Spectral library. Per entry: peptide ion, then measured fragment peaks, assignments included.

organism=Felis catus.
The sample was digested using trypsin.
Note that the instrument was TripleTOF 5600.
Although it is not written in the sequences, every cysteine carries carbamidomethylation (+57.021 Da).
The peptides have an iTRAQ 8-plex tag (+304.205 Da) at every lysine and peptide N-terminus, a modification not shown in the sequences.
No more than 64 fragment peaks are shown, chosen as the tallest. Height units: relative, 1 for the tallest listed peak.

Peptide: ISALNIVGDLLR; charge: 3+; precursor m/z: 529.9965
141.093 0.120
143.101 0.137
145.098 0.064
145.109 0.062
147.109 0.090
153.105 0.047
156.110 0.085
158.092 0.093 <y1-NH3>
165.115 0.046
166.100 0.148
175.118 0.369 <y1>
183.111 0.064
199.180 0.067 <internal-LL-CO>
200.137 0.195 <internal-LN-CO>
201.125 0.043
201.182 0.133
219.191 0.106
227.174 0.044 <internal-LL>
228.133 0.138 <internal-LN>
244.161 0.047
261.094 0.046
261.109 0.044
271.177 0.194 <y2-NH3>
272.124 0.217 <internal-VGD>
286.139 0.204 <internal-GDL>
288.202 0.062 <y2>
305.210 0.219 <tag ion>
357.218 0.085
384.261 0.057 <y3-NH3>
385.208 0.087 <internal-IVGD>
390.286 0.060
390.312 0.083
401.285 0.511 <y3>
401.306 0.203
418.294 0.792 <b1>
452.275 0.064
487.315 0.407 <b2-H2O>
487.340 0.081
498.291 0.047 <y9-NH3²⁺>
505.330 0.416 <b2>
516.320 0.072 <y4>
548.356 0.080
548.375 0.150 <a3>
556.304 0.049 <y5-NH3>
558.350 0.240 <b3-H2O>
558.370 0.178
573.338 1.000 <y5>
576.342 0.171
576.364 0.700 <b3>
576.398 0.070
672.380 0.225
672.407 0.698 <y6>
689.427 0.106
689.449 0.201 <b4>
689.466 0.093
775.487 0.085
785.478 0.078 <y7>
785.504 0.168
803.476 0.486
803.504 0.281 <b5>
803.535 0.057
899.523 0.106 <y8>
899.550 0.098 <b6-NH3>
970.583 0.046
Confidence in the match: 99%

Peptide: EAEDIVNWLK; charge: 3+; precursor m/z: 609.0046
110.071 0.104
129.108 0.090
130.065 0.125
136.075 0.270
141.092 0.104
143.103 0.180
145.106 0.142
147.111 0.146
149.117 0.090
159.093 0.189 <imm. W>
163.105 0.097
183.111 0.118
187.076 0.083
201.119 0.090
201.181 0.434
201.191 0.210
203.182 0.147
205.192 0.210
213.118 0.083
219.192 0.293
221.193 0.140
223.201 0.176
229.111 0.104
231.060 0.090
257.091 0.083
274.117 0.187
302.116 0.111
305.204 0.147
305.217 0.196
323.215 0.083
346.220 0.099
362.232 0.092
392.243 0.121
404.274 0.094
418.293 0.104
419.277 0.120
420.231 0.111
420.248 0.094
425.168 0.201
434.253 0.314 <b1>
451.315 0.839 <y1>
451.330 0.304
471.174 0.078
472.180 0.080
491.308 0.133
505.289 0.160 <b2>
548.343 0.078
564.396 0.476 <y2>
564.426 0.132
576.334 0.080
634.322 0.118
634.347 0.139 <b3>
677.375 0.083
731.359 0.078 <b4-H2O>
748.357 0.079
749.329 0.224
749.367 1.000 <b4>
750.352 0.091
750.380 0.147
750.495 0.104 <y3>
826.294 0.092
862.432 0.159 <b5>
862.462 0.169
865.482 0.090
Confidence in the match: 90%

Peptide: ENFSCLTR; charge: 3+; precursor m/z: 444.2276
102.056 0.060 <imm. E>
103.054 0.108
105.067 0.087
133.042 0.172 <imm. C(cam)>
139.086 0.068
141.092 0.067
143.108 0.072
144.077 0.085
145.109 0.060
147.110 0.091
149.116 0.061
158.094 0.220 <y1-NH3>
159.092 0.051
175.119 0.492 <y1>
189.102 0.056
190.152 0.049
201.184 0.119
203.184 0.089
205.192 0.097
213.034 0.051
215.139 0.050 <internal-LT>
216.135 0.065
217.098 0.076
219.193 0.070
220.076 0.055 <internal-SC-CO>
221.196 0.052
229.102 0.055
234.125 0.082
245.093 0.069
246.128 0.391 <internal-CL-CO>
248.068 0.231 <internal-SC>
259.140 0.304 <y2-NH3>
270.147 0.072
274.124 0.095 <internal-CL>
276.167 0.296 <y2>
304.226 0.070
305.208 0.525
305.210 0.126
328.131 0.067
361.155 0.060 <internal-SCL>
372.226 0.091 <y3-NH3>
375.168 0.063 <internal-CLT>
389.251 0.475 <y3>
406.256 0.136 <a1>
434.253 0.980 <b1>
503.266 0.077
520.280 0.049
520.298 0.166 <a2>
520.314 0.065
530.291 0.048 <b2-H2O>
531.268 0.217 <b2-NH3>
532.254 0.098 <y4-NH3>
548.297 1.000 <b2>
549.285 0.934 <y4>
550.300 0.063
618.304 0.070 <y5-H2O>
636.315 0.927 <y5>
637.292 0.061
667.384 0.066 <a3>
695.373 0.071 <b3>
765.385 0.054 <b4-NH3>
783.363 0.064
783.392 0.085 <y6>
793.359 0.056
Confidence in the match: 99%

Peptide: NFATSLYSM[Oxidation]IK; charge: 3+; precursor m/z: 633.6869
136.076 0.731 <imm. Y>
141.094 0.090
143.107 0.144
145.098 0.087
147.111 0.104
149.117 0.099
153.068 0.093
171.079 0.096
173.128 0.075
201.183 0.388
201.193 0.099
203.183 0.270
205.192 0.247
219.194 0.231
221.194 0.141
223.202 0.132
233.132 0.113
235.073 0.126 <internal-SM[Oxidation]>
305.211 0.228 <tag ion>
319.181 0.086
419.252 0.966 <b1>
420.246 0.074
433.270 0.229
451.315 0.982 <y1>
532.333 0.079
538.323 0.257 <a2>
538.353 0.119
548.373 0.083
564.317 0.105
564.401 0.507 <y2>
566.297 0.128
566.322 1.000 <b2>
567.317 0.099
609.354 0.153 <a3>
631.403 0.112
637.346 0.302
637.374 0.282 <b3>
647.429 0.131
693.338 0.073
693.365 0.074
694.387 0.080
702.445 0.108
720.391 0.195 <b4-H2O>
720.419 0.077
734.448 0.096
734.469 0.228 <y4-CH4SO>
738.401 0.176 <b4>
738.433 0.118
763.403 0.092
789.393 0.153
789.416 0.134
789.431 0.089
797.451 0.158
798.469 0.130 <y4>
807.412 0.083
807.420 0.736 <b5-H2O>
808.440 0.144
821.405 0.147
825.401 0.100
825.433 0.391 <b5>
825.456 0.305
920.490 0.129
920.523 0.189 <b6-H2O>
938.531 0.334 <b6>
Confidence in the match: 99%

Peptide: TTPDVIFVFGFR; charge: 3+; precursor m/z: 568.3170
139.090 0.192
141.095 0.230
143.104 0.279
145.100 0.348
147.112 0.192
149.116 0.230
161.106 0.241
163.106 0.307
175.120 0.318 <y1>
177.101 0.269
183.150 0.193
201.185 0.552
203.185 0.230
205.191 0.384
213.088 0.269
215.121 0.193
219.191 0.345
221.201 0.269
244.095 0.230
246.242 0.307
305.224 0.328
312.165 0.192
314.144 0.192
376.255 0.241
388.240 0.499
404.279 0.422
406.254 0.193 <b1>
418.281 0.324
418.300 1.000
434.255 0.345
448.280 0.242
451.318 0.422
463.286 0.202
469.264 0.231
489.314 0.454
507.290 0.202
507.308 0.423 <b2>
508.338 0.422
509.256 0.317 <y4-NH3>
517.325 0.193
526.271 0.509 <y4>
535.320 0.251
581.370 0.213
608.311 0.241 <y5-NH3>
625.321 0.230
625.373 0.307
626.336 0.318
633.380 0.204
660.423 0.269
680.356 0.460
682.371 0.193
694.444 0.307
719.355 0.269
719.378 0.729
719.397 0.422 <b4>
719.413 0.269
765.459 0.279
772.378 0.307
772.407 0.384 <y6>
773.424 0.422
775.454 0.269
790.473 0.230
818.446 0.614 <b5>
885.486 0.193 <y7>
Confidence in the match: 99%

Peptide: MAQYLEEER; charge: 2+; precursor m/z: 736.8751
136.075 0.117 <imm. Y>
141.100 0.090
143.101 0.087
145.099 0.081
147.108 0.108
166.102 0.079
175.120 0.371 <y1>
201.181 0.341
203.184 0.112
219.186 0.063
219.197 0.130
288.202 0.109
304.167 0.187 <y2>
305.211 0.090 <tag ion>
420.233 0.157
420.253 0.075
433.202 0.063 <y3>
434.258 0.129
436.249 0.232 <b1>
451.319 0.066
535.308 0.069
563.289 0.090
563.305 0.084
635.346 0.161 <b3>
675.331 0.081 <y5>
677.390 0.102
796.421 0.066
798.411 0.130 <b4>
839.443 0.066
909.496 0.108
911.504 0.087 <b5>
949.447 0.075
966.461 0.132 <y7>
968.500 0.131
1037.486 0.322 <y8>
1037.536 0.301
1038.595 0.075
1039.566 0.151
1053.450 0.193
1167.579 0.151
1167.618 0.082
1168.500 0.367
1168.534 0.496
1168.564 0.362
1168.588 0.468
1168.633 0.222
1169.620 0.093
1252.658 0.069
1254.543 0.066
1254.594 0.133
1308.615 0.072
1311.666 0.110
1326.613 0.084
1326.644 0.112
1326.689 0.109
1328.641 0.069
1328.679 0.111
1328.708 0.099
1330.617 0.093
1330.678 0.132
1330.734 0.093
1332.666 0.093
1472.670 0.118
1472.738 1.000 <p>
Confidence in the match: 99%